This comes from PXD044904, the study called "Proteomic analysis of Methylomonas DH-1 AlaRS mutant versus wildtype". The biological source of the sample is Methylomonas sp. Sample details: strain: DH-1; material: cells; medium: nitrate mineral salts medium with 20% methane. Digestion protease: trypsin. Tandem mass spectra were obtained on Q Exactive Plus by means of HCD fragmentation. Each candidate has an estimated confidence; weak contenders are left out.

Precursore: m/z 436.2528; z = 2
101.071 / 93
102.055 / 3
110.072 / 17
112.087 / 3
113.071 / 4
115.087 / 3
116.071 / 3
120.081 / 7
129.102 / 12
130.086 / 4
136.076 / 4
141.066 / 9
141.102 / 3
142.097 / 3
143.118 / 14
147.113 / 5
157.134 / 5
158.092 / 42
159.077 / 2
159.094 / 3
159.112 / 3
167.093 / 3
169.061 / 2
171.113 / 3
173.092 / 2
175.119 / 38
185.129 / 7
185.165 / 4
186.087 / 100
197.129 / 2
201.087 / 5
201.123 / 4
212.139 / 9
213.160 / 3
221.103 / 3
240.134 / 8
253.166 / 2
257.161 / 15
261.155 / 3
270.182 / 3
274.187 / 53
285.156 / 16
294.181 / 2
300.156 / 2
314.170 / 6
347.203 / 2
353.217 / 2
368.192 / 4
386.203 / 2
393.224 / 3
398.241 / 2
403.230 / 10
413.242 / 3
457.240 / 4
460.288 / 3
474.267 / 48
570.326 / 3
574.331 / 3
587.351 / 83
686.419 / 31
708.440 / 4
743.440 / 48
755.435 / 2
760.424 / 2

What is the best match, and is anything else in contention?
(+57.02)-AGVLAEVR
How sure: high, 90%
Alternatives: none in contention

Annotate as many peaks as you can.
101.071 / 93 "a_1"
102.055 / 3 "imm(E)"
110.072 / 17 "unknown"
112.087 / 3 "imm(R-NH3)"
113.071 / 4 "unknown"
115.087 / 3 "unknown"
116.071 / 3 "unknown"
120.081 / 7 "unknown"
129.102 / 12 "unknown"
130.086 / 4 "unknown"
136.076 / 4 "unknown"
141.066 / 9 "unknown"
141.102 / 3 "unknown"
142.097 / 3 "unknown"
143.118 / 14 "unknown"
147.113 / 5 "unknown"
157.134 / 5 "internal-LA-CO"
158.092 / 42 "a_2"
159.077 / 2 "unknown"
159.094 / 3 "a_2 M+1"
159.112 / 3 "unknown"
167.093 / 3 "unknown"
169.061 / 2 "unknown"
171.113 / 3 "unknown"
173.092 / 2 "internal-AE-CO"
175.119 / 38 "y_1"
185.129 / 7 "internal-LA"
185.165 / 4 "internal-VL-CO"
186.087 / 100 "b_2"
197.129 / 2 "unknown"
201.087 / 5 "internal-AE"
201.123 / 4 "unknown"
212.139 / 9 "unknown"
213.160 / 3 "internal-VL"
221.103 / 3 "unknown"
240.134 / 8 "unknown"
253.166 / 2 "unknown"
257.161 / 15 "a_3"
261.155 / 3 "unknown"
270.182 / 3 "internal-GVL"
274.187 / 53 "y_2"
285.156 / 16 "b_3"
294.181 / 2 "y_5²⁺"
300.156 / 2 "internal-AEV"
314.170 / 6 "internal-LAE"
347.203 / 2 "unknown"
353.217 / 2 "unknown"
368.192 / 4 "unknown"
386.203 / 2 "y_3-NH3"
393.224 / 3 "unknown"
398.241 / 2 "b_4"
403.230 / 10 "y_3"
413.242 / 3 "internal-VLAE"
457.240 / 4 "y_4-NH3"
460.288 / 3 "unknown"
474.267 / 48 "y_4"
570.326 / 3 "y_5-NH3"
574.331 / 3 "unknown"
587.351 / 83 "y_5"
686.419 / 31 "y_6"
708.440 / 4 "unknown"
743.440 / 48 "y_7"
755.435 / 2 "unknown"
760.424 / 2 "unknown"

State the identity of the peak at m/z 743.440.
The ion y_7 accounts for m/z 743.440: the last 7 residues (GVLAEVR), charge 1+.